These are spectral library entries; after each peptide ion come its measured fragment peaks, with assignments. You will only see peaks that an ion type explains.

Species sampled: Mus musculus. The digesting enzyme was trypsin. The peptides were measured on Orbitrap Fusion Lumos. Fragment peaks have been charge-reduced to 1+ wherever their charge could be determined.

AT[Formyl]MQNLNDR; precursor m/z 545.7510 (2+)
173.092 94 a(2)
175.119 93 y(1)
183.076 17 b(2)-H2O
201.087 57 b(2)
260.106 134 MQ internal
290.145 51 y(2)
371.184 65 y(6)-H2O 2+
387.160 21 y(3)-NH3
404.188 332 y(3)
460.188 30 b(4)
501.229 19 y(8)-H2O 2+
517.269 313 y(4)
557.203 31 b(5)-NH3
614.288 74 y(5)-NH3
631.315 999 y(5)
742.348 238 y(6)-NH3
759.372 753 y(6)
873.384 159 y(7)-NH3
890.411 696 y(7)
1001.447 71 y(8)-H2O
1019.459 46 y(8)
Confidence: strong, 90%